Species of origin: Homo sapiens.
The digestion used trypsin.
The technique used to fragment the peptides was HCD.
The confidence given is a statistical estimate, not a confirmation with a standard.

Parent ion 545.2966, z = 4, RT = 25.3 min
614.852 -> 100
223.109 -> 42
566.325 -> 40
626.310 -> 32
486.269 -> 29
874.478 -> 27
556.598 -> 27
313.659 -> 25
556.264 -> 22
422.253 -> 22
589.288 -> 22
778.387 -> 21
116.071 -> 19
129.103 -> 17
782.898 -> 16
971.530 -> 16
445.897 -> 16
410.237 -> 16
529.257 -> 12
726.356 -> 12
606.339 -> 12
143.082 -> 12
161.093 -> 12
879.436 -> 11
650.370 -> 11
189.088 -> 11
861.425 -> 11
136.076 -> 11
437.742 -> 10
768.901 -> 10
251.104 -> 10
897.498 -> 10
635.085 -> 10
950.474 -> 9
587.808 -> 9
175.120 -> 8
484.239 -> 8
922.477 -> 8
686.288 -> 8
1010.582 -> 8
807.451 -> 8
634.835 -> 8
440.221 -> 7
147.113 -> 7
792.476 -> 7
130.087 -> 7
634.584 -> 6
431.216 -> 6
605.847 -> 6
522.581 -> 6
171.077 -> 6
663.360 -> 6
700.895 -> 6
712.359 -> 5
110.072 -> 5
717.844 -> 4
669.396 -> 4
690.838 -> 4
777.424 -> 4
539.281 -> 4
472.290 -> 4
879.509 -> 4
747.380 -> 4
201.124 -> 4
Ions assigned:
175.12: y1 +R
472.29: y4 +PLS
807.45: y7 +PHT
566.33: y10^2 +PAR
614.85: y11^2 +P
410.24: y11^3
650.37: y12^2 +A
700.90: y13^2 +T
422.25: b4
606.34: b6 +PS
663.36: b7 +G
778.39: b8 +D
879.44: b9 +T
440.22: b9^2
950.47: b10 +A
605.85: y11-H2O^2
861.43: b9-H2O
431.22: b9-H2O^2
922.48: a10
110.07: imm(H)
Leading candidate: RPPAPSGDTAPPARPHTPLSR
P(correct): 0.99
Molecular formula: C94H152N32O28
Mass error: +5.5 ppm
Cleavages seen: 10 of 20
Protein match: Pleckstrin homology domain-containing family A member 4 (PLEKHA4, Q9H4M7)
Organism: Homo sapiens
Neutral mass: 2177.157 Da
Residues the ladder does not order: R1-A4, P5-S6, P12-R14, P15-T17, P18-S20